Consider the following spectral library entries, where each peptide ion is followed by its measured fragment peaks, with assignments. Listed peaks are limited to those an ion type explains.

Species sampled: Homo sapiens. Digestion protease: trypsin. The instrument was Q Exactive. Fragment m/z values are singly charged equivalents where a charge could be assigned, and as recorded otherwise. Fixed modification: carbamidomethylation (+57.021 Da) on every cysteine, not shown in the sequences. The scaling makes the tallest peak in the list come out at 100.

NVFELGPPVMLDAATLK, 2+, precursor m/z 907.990
120.080	60	imm(F)
186.123	61	a2
214.118	46	b2
277.116	36	internal FE
361.185	29	b3
490.228	12	b4
503.318	10	y5
578.326	16	y11 2+
731.431	8	y7
1058.586	15	y10
1155.638	100	y11
1212.656	75	y12
1325.745	8	y13
Confidence in the match: very strong